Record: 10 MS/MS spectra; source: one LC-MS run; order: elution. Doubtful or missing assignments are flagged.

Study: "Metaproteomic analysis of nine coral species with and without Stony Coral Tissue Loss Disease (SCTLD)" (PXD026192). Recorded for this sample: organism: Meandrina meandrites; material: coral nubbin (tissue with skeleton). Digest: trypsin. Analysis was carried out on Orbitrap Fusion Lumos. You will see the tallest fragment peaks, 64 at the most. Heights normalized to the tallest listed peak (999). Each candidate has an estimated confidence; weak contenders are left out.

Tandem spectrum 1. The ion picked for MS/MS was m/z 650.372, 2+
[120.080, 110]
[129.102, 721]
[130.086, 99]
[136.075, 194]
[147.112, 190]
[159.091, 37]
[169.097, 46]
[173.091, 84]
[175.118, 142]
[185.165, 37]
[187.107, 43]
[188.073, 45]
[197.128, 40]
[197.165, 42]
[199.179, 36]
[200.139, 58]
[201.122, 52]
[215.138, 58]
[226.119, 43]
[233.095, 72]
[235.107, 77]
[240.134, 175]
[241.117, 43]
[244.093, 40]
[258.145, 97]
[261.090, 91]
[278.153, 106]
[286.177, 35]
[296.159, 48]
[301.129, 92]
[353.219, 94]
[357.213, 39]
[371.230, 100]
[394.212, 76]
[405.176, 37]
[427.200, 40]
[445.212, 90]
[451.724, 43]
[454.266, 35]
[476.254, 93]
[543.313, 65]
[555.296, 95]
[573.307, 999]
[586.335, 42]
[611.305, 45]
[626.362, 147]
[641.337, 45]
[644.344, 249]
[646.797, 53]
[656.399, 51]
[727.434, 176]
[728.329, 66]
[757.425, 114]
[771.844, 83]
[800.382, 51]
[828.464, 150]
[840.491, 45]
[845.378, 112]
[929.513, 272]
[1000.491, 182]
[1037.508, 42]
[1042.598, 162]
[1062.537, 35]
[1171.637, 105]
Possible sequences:
1. KEITALAPPTMK - 0.99
Theoretical neutral mass: 1298.7268 Da
Explained intensity: 67%
Specificity: one end was not made by the enzyme
Fragment matches:
147.11  y1 +K
278.15  y2 +M
476.25  y4 +PT
573.31  y5 +P
644.34  y6 +A
757.43  y7 +L
828.46  y8 +A
929.51  y9 +T
1042.60  y10 +I
1171.64  y11 +E
258.15  b2 +KE
371.23  b3 +I
543.31  b5 +TA
656.40  b6 +L
727.43  b7 +A
129.10  y1-H2O
130.09  y1-NH3
555.30  y5-H2O
240.13  b2-H2O
241.12  b2-NH3
353.22  b3-H2O
454.27  b4-H2O
169.10  internal AP
173.09  internal TA
197.13  internal IT-H2O
215.14  internal IT
233.10  internal TM
286.18  internal ITA
296.16  internal PPT
357.21  internal TALA
427.20  internal PPTM

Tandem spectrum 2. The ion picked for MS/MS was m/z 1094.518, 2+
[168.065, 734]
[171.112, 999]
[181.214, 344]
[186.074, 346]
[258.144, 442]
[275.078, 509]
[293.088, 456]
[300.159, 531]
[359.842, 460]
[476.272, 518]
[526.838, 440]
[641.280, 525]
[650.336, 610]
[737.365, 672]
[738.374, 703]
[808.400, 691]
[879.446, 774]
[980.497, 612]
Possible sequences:
1. VALDFEQEM(ox)AMVASSSSLEK - 0.50
2. VALDFEQEMAM(ox)VASSSSLEK - 0.40
Fragment matches for the leading candidate:
476.27  y4
650.34  y6 +SS
737.37  y7 +S
808.40  y8 +A
171.11  b2 +VA
258.14  y2-H2O

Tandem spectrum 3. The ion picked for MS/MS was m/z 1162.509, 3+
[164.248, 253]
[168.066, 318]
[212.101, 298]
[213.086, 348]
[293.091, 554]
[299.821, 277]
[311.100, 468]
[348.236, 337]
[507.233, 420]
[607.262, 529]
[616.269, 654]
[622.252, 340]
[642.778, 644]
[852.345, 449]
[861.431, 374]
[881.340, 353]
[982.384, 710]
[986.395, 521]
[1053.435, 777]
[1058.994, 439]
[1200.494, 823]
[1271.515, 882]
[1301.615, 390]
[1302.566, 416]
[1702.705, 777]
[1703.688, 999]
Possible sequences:
1. QTFTGHESDINAVAYFPN(deam)GYAFATGSDDATC(cam)R isolated at M+1 - 0.75
2. QTFTGHESDIN(deam)AVAYFPNGYAFATGSDDATC(cam)R isolated at M+1 - 0.15
Fragment matches for the leading candidate:
507.23  y4
622.25  y5 +D
881.34  y8 +GSD
982.38  y9 +T
1053.44  y10 +A
1200.49  y11 +F
1271.52  y12 +A
1703.69  y16
852.35  y16^2
1302.57  b24^2
212.10  b2-H2O
213.09  b2-NH3
986.40  b9-NH3
607.26  b11-NH3^2
642.78  b12-NH3^2

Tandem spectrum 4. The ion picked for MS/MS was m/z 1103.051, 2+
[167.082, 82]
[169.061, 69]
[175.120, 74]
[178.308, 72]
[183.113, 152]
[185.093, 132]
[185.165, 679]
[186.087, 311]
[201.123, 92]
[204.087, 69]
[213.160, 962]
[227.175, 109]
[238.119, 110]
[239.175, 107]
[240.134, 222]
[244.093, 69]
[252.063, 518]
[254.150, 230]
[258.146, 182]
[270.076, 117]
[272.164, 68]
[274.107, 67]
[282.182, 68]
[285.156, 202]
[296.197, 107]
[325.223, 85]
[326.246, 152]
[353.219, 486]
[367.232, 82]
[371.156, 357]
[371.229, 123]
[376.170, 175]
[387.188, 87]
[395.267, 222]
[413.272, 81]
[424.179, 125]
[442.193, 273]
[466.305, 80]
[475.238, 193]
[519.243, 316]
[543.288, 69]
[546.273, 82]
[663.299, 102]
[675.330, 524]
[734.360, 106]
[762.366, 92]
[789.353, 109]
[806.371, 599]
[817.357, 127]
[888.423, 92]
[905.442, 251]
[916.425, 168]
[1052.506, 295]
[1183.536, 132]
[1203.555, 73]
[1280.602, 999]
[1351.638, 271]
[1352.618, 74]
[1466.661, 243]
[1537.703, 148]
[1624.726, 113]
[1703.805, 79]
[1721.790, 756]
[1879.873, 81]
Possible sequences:
1. VIISAPSADAPMFVMGVNED(me)K - 0.75
2. VIISAPSADAPMFVMGVNE(me)DK - 0.10
Fragment matches for the leading candidate:
519.24  y4
675.33  y6 +GV
806.37  y7 +M
905.44  y8 +V
1052.51  y9 +F
1183.54  y10 +M
1280.60  y11 +P
1351.64  y12 +A
1466.66  y13 +D
1537.70  y14 +A
1624.73  y15 +S
1721.79  y16 +P
1879.87  y18 +SA
213.16  b2 +VI
326.25  b3 +I
413.27  b4 +S
258.15  y2-H2O
387.19  y3-H2O
789.35  y7-NH3
888.42  y8-NH3
395.27  b4-H2O
466.31  b5-H2O
185.17  a2
167.08  internal PS-H2O
183.11  internal IS-H2O
185.09  internal PS
201.12  internal IS
227.18  internal II
244.09  internal NE
371.16  internal PSAD
376.17  internal PMF
442.19  internal PSADA
475.24  internal PMFV
663.30  internal PMFVMG

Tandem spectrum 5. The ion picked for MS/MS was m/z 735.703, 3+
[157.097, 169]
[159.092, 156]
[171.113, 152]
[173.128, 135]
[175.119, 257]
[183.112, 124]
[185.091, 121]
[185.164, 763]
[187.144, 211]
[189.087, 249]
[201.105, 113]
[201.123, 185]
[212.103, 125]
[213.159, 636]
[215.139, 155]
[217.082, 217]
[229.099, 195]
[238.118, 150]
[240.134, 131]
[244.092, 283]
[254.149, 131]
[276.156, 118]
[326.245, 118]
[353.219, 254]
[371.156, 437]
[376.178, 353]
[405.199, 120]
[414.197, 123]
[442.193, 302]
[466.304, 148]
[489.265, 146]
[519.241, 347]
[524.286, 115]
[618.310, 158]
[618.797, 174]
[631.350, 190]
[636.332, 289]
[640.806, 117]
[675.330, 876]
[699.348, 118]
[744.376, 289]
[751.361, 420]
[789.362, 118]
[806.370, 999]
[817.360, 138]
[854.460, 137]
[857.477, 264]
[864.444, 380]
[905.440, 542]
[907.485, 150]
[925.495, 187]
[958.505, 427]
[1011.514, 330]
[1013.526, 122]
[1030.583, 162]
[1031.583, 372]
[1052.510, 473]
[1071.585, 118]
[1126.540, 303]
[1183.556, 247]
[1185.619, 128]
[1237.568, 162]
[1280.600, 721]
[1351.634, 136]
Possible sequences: unknown

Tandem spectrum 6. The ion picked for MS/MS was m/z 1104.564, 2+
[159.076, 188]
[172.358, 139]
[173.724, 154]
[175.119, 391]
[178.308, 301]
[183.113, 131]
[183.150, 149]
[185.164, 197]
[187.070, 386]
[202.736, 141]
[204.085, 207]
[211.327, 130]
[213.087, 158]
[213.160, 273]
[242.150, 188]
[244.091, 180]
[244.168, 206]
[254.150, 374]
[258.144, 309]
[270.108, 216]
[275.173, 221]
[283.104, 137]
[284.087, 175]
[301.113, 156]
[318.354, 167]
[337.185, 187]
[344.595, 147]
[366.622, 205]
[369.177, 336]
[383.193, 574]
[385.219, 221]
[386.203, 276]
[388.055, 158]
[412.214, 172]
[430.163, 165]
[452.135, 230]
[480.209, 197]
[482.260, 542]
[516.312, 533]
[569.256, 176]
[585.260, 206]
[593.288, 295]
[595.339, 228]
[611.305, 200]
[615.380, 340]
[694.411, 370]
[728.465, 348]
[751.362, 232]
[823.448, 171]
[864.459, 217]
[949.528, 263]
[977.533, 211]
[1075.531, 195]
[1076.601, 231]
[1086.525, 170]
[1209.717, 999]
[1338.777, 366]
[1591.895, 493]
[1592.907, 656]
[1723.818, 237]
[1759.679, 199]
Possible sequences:
1. GEGDQEPGVEPGDVILVLQQK isolated at M+1 - 0.98
Theoretical neutral mass: 2206.1117 Da
Explained intensity: 47%
Fragment matches:
275.17  y2 +QK
516.31  y4 +LQ
615.38  y5 +V
728.47  y6 +L
1209.72  y11
1591.90  y15
187.07  b2 +GE
244.09  b3 +G
258.14  y2-NH3
385.22  y3-H2O
386.20  y3-NH3
159.08  a2
254.15  internal PGV
270.11  internal PGD
301.11  internal GDQ
369.18  internal PGDV
383.19  internal EPGV
482.26  internal PGDVI
595.34  internal PGDVIL
1592.91  y15 M+1

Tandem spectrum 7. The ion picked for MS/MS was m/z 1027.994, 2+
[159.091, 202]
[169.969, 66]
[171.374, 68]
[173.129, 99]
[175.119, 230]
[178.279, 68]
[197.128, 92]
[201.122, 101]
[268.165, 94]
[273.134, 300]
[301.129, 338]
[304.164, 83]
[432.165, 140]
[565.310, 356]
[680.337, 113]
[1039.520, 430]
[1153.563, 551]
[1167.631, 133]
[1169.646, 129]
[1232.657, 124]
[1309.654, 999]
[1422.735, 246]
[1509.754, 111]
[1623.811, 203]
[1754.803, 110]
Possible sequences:
1. NWMNSIGVNPYVN(deam)NLYR - 0.95
Theoretical neutral mass: 2053.9680 Da
Explained intensity: 80%
Fragment matches:
175.12  y1 +R
565.31  y4 +NLY
680.34  y5 +N(deam)
1039.52  y8 +PYV
1153.56  y9 +N
1309.65  y11 +GV
1422.74  y12 +I
1623.81  y14 +NS
301.13  b2 +NW
432.17  b3 +M
273.13  a2
173.13  internal SI-CO
201.12  internal SI
159.09  W immonium

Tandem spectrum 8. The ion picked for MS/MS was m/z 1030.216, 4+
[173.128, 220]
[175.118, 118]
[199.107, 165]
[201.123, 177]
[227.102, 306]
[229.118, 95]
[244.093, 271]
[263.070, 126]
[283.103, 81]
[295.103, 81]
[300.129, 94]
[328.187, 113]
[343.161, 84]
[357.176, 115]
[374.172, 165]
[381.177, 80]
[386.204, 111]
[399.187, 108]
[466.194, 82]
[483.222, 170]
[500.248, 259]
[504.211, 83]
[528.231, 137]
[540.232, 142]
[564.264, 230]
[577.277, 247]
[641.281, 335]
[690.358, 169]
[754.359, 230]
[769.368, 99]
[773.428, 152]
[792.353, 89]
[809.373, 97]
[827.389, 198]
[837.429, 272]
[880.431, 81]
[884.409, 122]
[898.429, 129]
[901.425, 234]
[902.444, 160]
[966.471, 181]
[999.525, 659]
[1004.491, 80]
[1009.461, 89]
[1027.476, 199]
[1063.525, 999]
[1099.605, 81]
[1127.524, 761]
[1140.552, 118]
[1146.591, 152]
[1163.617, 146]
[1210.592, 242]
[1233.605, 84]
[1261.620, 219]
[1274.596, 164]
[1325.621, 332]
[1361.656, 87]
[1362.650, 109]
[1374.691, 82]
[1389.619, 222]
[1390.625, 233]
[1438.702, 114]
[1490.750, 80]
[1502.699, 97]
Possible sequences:
1. SLGQNPTEAELQDM(ox)INEVDADGNGTIDFPEFLTMM(diox)AR - 0.20
2. SLGQNPTEAELQDM(ox)INEVDADGNGTIDFPEFLTM(diox)MAR - 0.15
3. other - 0.65
Fragment matches for the leading candidate:
175.12  y1 +R
540.23  y4 +MM(diox)A
641.28  y5 +T
754.36  y6 +L
901.43  y7 +F
1127.52  y9 +PE
564.26  y9^2
1274.60  y10 +F
1389.62  y11 +D
1502.70  y12 +I
1009.46  y18^2
201.12  b2 +SL
386.20  b4 +GQ
500.25  b5 +N
827.39  b8 +PTE
898.43  b9 +A
1027.48  b10 +E
1140.55  b11 +L
884.41  y7-NH3
483.22  b5-NH3
809.37  b8-H2O
880.43  b9-H2O
173.13  a2
244.09  internal ADG
300.13  internal GQN
343.16  internal NEV
357.18  internal LQD
374.17  internal FPE
399.19  internal PTEA
504.21  internal LQDM(ox)
528.23  internal PTEAE
1390.63  y11 M+1

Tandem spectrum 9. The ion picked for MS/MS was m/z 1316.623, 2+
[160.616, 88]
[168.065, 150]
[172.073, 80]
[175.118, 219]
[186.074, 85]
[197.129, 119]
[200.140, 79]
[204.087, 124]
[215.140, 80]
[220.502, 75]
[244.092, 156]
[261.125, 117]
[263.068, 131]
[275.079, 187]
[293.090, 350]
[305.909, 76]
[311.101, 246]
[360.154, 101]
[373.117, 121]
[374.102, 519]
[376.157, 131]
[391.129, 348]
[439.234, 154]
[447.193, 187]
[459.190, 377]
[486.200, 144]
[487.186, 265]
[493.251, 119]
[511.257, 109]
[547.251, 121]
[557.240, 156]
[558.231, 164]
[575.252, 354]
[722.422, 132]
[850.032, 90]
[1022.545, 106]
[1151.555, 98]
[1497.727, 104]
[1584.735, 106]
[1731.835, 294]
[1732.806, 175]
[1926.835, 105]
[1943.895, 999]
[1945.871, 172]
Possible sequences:
1. QDM(ox)IAIPDFSSGAMENWGLITYR isolated at M+1 - 0.99
Theoretical neutral mass: 2630.2145 Da
Explained intensity: 64%
Fragment matches:
175.12  y1 +R
439.23  y3 +TY
722.42  y6 +GLI
1022.55  y8 +NW
1497.73  y13
1584.74  y14 +S
1731.84  y15 +F
1943.90  y17 +PD
244.09  b2 +QD
391.13  b3 +M(ox)
575.25  b5 +IA
1926.84  y17-NH3
373.12  b3-H2O
374.10  b3-NH3
486.20  b4-H2O
487.19  b4-NH3
557.24  b5-H2O
558.23  b5-NH3
197.13  internal IT-H2O
215.14  internal IT
263.07  internal DM(ox)
360.15  internal PDF
376.16  internal DM(ox)I
447.19  internal DM(ox)IA

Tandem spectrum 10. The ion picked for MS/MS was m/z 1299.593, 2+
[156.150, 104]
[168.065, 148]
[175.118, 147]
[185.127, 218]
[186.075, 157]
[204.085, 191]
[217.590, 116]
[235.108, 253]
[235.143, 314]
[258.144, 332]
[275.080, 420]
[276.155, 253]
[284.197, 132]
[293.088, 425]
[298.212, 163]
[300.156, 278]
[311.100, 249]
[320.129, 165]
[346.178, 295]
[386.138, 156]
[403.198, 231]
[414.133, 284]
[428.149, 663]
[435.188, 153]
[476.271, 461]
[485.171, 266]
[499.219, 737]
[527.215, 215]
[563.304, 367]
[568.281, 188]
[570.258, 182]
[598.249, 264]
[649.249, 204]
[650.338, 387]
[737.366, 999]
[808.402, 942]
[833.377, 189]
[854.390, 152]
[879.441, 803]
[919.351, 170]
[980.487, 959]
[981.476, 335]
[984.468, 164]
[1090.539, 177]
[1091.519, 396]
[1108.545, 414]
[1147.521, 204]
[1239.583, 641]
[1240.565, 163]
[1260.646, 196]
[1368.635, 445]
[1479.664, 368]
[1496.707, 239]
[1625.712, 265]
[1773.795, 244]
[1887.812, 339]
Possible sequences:
1. LC(triox)YVALDFEQEMQTAASSSSLEK - 0.85
2. other - 0.15
Theoretical neutral mass: 2597.1513 Da
Explained intensity: 67%
Fragment matches:
276.16  y2 +EK
476.27  y4 +SL
563.30  y5 +S
650.34  y6 +S
737.37  y7 +S
808.40  y8 +A
879.44  y9 +A
980.49  y10 +T
1108.55  y11 +Q
1239.58  y12 +M
1368.64  y13 +E
1496.71  y14 +Q
1625.71  y15 +E
1887.81  y17 +DF
428.15  b3 +LC(triox)Y
527.22  b4 +V
598.25  b5 +A
258.14  y2-H2O
1090.54  y11-H2O
1091.52  y11-NH3
1479.66  y14-NH3
499.22  a4
570.26  a5
185.13  internal AL
284.20  internal VAL
300.16  internal ALD
414.13  internal C(triox)YV
485.17  internal C(triox)YVA